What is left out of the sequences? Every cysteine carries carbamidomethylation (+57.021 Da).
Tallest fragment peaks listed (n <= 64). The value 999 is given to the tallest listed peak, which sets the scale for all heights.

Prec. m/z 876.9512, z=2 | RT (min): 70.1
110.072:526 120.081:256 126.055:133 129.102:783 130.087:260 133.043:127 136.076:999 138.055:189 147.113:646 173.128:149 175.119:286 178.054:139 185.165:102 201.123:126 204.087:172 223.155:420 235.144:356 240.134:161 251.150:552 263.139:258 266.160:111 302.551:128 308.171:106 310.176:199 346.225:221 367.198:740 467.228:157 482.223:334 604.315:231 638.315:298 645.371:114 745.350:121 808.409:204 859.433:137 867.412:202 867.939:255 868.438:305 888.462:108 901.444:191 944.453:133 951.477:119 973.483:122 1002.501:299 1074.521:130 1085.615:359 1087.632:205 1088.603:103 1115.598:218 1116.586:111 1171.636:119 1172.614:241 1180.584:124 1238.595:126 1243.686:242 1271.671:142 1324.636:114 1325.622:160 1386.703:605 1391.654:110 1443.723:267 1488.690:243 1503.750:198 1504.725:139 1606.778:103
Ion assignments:
y1 147.113
y2 310.176
y3 367.198
y4 482.223
y6 638.315
b5 645.371
b7 888.462
b8 1002.501
b10 1172.614
b11 1271.671
b12 1386.703
b13 1443.723
b14 1606.778
y1-H2O 129.102
y1-NH3 130.087
a2 185.165
a11 1243.686
p-H2O++ 867.939
p-NH3++ 868.438
F immonium 120.081
Y immonium 136.076
Top candidate: IVRFENENIGVDGYK (confidence 99%)
Modified residues: none; Monoisotopic mass: 1751.8842 Da; Error: +2.1 ppm; Intensity explained: 47%; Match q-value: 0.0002; Organism: Tenebrio molitor; Precursor neutral mass: 1751.888 Da

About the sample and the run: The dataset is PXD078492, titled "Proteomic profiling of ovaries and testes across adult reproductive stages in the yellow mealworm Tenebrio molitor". The analysed material came from Tenebrio molitor. Conditions of this sample: material: ovary; time: 1 days post-eclosion. Digested with trypsin. Fragmentation was carried out by HCD, with Q Exactive HF as the instrument.